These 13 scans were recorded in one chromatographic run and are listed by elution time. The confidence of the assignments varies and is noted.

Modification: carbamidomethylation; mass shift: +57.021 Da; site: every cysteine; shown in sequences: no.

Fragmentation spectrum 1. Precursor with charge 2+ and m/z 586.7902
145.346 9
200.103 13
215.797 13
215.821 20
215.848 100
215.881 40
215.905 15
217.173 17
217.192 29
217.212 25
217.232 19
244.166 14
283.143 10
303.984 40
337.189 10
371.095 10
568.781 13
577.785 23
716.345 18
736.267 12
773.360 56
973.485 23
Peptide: QATVGPCNTPK
Estimated probability: 90%
Not ruled out: none
Bond coverage: 4 of 10
From protein: Enoyl-CoA delta isomerase 2 (eci2, A0A8M1N0S4)
Peaks accounted for: 244.166: y(2); 716.345: y(6); 773.360: y(7); 973.485: y(9); 200.103: b(2); 283.143: b(3)-H2O; 577.785: precursor-H2O++

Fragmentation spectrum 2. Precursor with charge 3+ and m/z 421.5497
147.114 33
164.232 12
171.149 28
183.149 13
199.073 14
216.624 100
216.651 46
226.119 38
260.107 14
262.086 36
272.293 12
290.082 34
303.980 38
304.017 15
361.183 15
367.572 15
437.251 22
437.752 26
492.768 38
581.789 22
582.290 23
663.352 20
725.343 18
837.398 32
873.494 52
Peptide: VCEPLHEHLK as its M+1 isotope
Estimated probability: 98%
Not ruled out: none
Bond coverage: 5 of 9
From protein: Platelet-activating factor acetylhydrolase IB subunit alpha1 (pafah1b3, Q7ZTU4)
Peaks accounted for: 147.114: y(1); 663.352: y(5); 873.494: y(7); 437.251: y(7)++; 581.789: y(9)++; 260.107: b(2); 492.768: y(8)-H2O++; 437.752: y(7)++ isotope; 582.290: y(9)++ isotope

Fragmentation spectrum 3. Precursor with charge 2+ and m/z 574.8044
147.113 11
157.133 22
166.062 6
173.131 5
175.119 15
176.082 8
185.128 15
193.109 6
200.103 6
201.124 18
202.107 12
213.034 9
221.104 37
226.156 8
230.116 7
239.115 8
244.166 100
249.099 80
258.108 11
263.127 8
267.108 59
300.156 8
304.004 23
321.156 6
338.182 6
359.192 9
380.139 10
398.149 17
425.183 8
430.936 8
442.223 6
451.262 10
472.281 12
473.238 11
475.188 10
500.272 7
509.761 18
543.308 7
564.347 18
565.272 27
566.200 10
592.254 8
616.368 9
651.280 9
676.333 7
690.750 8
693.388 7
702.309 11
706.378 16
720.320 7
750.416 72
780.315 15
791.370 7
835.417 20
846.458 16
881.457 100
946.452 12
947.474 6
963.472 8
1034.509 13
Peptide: LAQEYALDPK as its M+1 isotope
Estimated probability: 99%
Not ruled out: none
Bond coverage: 9 of 9
From protein: NADH dehydrogenase [ubiquinone] 1 alpha subcomplex assembly factor 4 (ndufaf4, E7FDX3)
Peaks accounted for: 147.113: y(1); 244.166: y(2); 359.192: y(3); 472.281: y(4); 543.308: y(5); 706.378: y(6); 835.417: y(7); 963.472: y(8); 1034.509: y(9); 185.128: b(2); 442.223: b(4); 676.333: b(6); 226.156: y(2)-H2O; 946.452: y(8)-NH3; 473.238: y(8)-H2O++; 157.133: a(2); 300.156: int(ALD)

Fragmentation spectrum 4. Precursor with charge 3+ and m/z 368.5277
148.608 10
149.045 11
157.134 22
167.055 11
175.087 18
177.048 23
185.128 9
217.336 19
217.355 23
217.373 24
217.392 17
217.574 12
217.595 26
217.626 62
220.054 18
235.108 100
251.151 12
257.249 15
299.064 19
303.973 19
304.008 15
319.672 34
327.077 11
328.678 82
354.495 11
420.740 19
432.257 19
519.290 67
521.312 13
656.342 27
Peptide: DFAIHSGLSR as its M+1 isotope
Estimated probability: 85%
Not ruled out: none
Bond coverage: 4 of 9
From protein: 2-oxoglutarate dehydrogenase-like, mitochondrial (ogdhl, E7FGK9)
Peaks accounted for: 432.257: y(4); 519.290: y(5); 656.342: y(6); 328.678: y(6)++; 420.740: y(8)++; 319.672: y(6)-H2O++; 235.108: a(2); 157.134: int(AI-CO); 185.128: int(AI); 251.151: int(IH)

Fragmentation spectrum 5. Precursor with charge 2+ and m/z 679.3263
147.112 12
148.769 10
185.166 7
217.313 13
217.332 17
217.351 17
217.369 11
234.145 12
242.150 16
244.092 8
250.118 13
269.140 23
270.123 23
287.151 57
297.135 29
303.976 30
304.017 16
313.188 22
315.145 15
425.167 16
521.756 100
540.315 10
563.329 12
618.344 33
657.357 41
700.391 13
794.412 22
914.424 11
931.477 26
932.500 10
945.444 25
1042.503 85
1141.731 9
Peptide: QWPPDDPSSLSK as its M+1 isotope
Estimated probability: 85%
Not ruled out: none
Bond coverage: 5 of 11
From protein: Arhgap1 protein (arhgap1, Q568D8)
Peaks accounted for: 147.112: y(1); 234.145: y(2); 618.344: y(6); 945.444: y(9); 1042.503: y(10); 521.756: y(10)++; 315.145: b(2); 297.135: b(2)-H2O; 287.151: a(2); 425.167: int(PPDD)

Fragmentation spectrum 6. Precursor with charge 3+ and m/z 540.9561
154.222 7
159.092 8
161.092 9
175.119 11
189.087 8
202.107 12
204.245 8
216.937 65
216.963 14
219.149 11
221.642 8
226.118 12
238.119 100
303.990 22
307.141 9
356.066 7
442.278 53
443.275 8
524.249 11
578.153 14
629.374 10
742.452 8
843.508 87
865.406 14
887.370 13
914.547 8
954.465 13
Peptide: SKARLSVTGSTGENGR as its M+1 isotope
Estimated probability: 30%
Not ruled out: none
Peaks accounted for: 175.119: y(1); 238.119: y(4)++; 443.275: b(4); 742.452: b(7); 843.508: b(8); 524.249: y(11)-NH3++; 161.092: int(ST-CO); 189.087: int(ST)

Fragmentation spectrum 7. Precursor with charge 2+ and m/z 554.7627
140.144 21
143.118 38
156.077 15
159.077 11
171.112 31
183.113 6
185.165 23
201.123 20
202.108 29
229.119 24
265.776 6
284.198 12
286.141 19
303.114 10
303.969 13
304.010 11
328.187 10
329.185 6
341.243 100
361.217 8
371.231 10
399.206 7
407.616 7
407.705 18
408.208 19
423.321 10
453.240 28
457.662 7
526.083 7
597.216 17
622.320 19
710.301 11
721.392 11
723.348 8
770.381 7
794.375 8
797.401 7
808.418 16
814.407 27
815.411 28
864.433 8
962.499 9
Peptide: VADLLMYM(ox)H
Estimated probability: 95%
Not ruled out: none
Bond coverage: 6 of 8
From protein: Glyceraldehyde-3-phosphate dehydrogenase 2 (gapdh-2, Q5MJ86)
Peptide ends: one end was not made by the enzyme
Peaks accounted for: 156.077: y(1); 303.114: y(2); 597.216: y(4); 710.301: y(5); 171.112: b(2); 286.141: b(3); 143.118: a(2)

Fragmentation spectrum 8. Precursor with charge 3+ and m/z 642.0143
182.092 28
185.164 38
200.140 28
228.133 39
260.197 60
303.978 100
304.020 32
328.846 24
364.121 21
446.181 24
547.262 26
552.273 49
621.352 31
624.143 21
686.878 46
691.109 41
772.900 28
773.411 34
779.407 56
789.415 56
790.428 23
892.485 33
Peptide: not identified

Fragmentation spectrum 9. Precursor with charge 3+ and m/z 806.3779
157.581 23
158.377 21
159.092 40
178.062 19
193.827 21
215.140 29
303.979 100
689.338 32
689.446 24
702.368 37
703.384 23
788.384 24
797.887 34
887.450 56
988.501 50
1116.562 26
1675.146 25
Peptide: SFGDHTDGPLCLQTGQAEVLDR as its M+1 isotope
Estimated probability: 60%
Not ruled out: none
Peaks accounted for: 702.368: y(6); 887.450: y(8); 988.501: y(9); 1116.562: y(10)

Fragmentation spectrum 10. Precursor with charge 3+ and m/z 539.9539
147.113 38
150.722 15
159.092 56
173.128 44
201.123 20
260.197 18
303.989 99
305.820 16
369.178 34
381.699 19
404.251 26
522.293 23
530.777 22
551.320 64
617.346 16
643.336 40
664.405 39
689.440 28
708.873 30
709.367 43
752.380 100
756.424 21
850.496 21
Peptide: LSGDRNFAIGYYLK as its M+1 isotope
Estimated probability: 90%
Not ruled out: none
Bond coverage: 6 of 13
From protein: glutaminase (glsa, Q1LWI2)
Peaks accounted for: 147.113: y(1); 260.197: y(2); 643.336: y(5); 756.424: y(6); 708.873: y(12)++; 752.380: y(13)++; 201.123: b(2); 173.128: a(2)

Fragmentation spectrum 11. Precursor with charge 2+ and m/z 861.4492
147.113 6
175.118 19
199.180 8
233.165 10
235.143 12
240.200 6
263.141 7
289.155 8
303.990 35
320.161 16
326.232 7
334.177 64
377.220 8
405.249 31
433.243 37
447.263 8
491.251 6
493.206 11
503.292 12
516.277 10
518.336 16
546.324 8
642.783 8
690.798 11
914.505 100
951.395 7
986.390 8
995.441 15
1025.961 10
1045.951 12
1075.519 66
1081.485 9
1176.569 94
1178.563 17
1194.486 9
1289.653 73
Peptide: LGYVLTCPSN(deam)LGTGLR
Estimated probability: 75%
Not ruled out: none
Peaks accounted for: 175.118: y(1); 503.292: y(5); 1075.519: y(10); 1176.569: y(11); 1289.653: y(12); 334.177: b(3); 433.243: b(4); 546.324: b(5); 405.249: a(4); 518.336: a(5); 235.143: int(YV-CO); 263.141: int(YV); 320.161: int(GYV)

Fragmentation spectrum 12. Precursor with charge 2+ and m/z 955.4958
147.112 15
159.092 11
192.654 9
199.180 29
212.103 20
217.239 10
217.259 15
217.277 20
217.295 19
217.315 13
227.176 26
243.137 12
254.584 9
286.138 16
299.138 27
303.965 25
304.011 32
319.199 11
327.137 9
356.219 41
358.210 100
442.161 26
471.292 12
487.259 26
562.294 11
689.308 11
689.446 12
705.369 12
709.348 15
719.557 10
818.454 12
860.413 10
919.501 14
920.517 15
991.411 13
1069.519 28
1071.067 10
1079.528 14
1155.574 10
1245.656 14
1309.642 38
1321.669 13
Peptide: LIEMIGQEM(ox)TYLLPNK as its M+1 isotope
Estimated probability: 90%
Not ruled out: none
Bond coverage: 7 of 15
From protein: P-type phospholipid transporter (abca4b, F1R045)
Peaks accounted for: 147.112: y(1); 358.210: y(3); 471.292: y(4); 1309.642: y(11); 227.176: b(2); 356.219: b(3); 487.259: b(4); 199.180: a(2)

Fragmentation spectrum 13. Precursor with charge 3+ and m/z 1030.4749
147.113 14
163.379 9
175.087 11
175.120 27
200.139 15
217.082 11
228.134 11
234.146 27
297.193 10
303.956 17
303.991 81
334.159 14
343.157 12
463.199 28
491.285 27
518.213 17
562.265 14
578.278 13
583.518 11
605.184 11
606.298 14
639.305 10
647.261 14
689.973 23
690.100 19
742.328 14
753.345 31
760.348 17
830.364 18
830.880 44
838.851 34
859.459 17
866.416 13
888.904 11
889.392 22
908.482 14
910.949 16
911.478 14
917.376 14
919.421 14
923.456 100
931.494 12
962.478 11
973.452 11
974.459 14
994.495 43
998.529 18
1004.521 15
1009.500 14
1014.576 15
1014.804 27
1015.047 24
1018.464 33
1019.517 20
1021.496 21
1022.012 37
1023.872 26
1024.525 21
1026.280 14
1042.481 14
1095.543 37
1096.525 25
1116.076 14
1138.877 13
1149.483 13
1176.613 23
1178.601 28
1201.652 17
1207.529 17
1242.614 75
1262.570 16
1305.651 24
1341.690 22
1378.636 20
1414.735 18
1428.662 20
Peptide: ATTDEELEEMLDGGNAAVFTAGIM(ox)DSGISK as its M+1 isotope
Estimated probability: 98%
Not ruled out: none
Bond coverage: 17 of 29
From protein: Syntaxin-3 (stx3a, B8A651)
Peaks accounted for: 147.113: y(1); 234.146: y(2); 491.285: y(5); 606.298: y(6); 753.345: y(7); 866.416: y(8); 923.456: y(9); 994.495: y(10); 1095.543: y(11); 1242.614: y(12); 1341.690: y(13); 518.213: b(5); 647.261: b(6); 760.348: b(7); 889.392: b(8); 1149.483: b(10); 1262.570: b(11); 859.459: y(9)-CH4SO; 742.328: b(7)-H2O

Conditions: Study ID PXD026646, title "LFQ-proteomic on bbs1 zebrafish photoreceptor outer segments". Sampled organism(s): Danio rerio. Sample conditions: material: photoreceptor outer segments (retina); genotype: bbs1 knockout; time: adult, 5 months; extract: sucrose gradient enriched outer segments. Protein cleavage by trypsin. Spectra from Q Exactive HF, fragmentation method HCD.